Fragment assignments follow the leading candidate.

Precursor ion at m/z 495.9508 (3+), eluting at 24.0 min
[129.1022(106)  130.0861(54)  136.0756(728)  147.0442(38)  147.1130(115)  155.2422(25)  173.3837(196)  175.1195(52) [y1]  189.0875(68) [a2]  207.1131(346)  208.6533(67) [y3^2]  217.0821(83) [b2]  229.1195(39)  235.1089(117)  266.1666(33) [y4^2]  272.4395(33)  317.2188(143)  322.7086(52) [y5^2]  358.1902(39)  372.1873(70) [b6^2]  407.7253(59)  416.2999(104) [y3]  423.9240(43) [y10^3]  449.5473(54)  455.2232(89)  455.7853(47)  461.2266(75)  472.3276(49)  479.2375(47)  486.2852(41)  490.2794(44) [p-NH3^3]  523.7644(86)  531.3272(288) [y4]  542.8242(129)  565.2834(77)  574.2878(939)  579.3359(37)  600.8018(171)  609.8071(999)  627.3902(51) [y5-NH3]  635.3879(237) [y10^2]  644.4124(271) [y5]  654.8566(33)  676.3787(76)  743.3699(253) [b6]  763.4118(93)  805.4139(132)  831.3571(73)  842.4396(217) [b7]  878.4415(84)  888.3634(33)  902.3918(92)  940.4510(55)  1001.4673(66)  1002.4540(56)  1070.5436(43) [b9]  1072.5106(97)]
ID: SELRQEVIDLKR
Chance of being right: 99%
Mass error: -0.3 ppm
Intensity explained: 26%
Bonds covered: 6 of 11
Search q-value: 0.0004
Protein match: DUF3501 family protein (FEAC_15370, A0A0D8FU05)
Location: 21-32
Stretches of unproven order: S1-E2, L3-E6, L10-K11

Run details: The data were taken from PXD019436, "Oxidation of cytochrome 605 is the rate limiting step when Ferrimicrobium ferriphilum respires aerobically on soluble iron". The sample was taken from Ferrimicrobium acidiphilum DSM 19497. Cells lysed in 1% SDS with sonication, reduced with TCEP, alkylated with iodoacetamide, chloroform-methanol precipitated, trypsin digested, SepPak cleaned, basic reverse phase fractionated into 12 fractions; nano C18 LC on Orbitrap Fusion, DDA HCD. Enzyme used for proteolysis: trypsin. Recorded with HCD fragmentation (instrument: Orbitrap Fusion).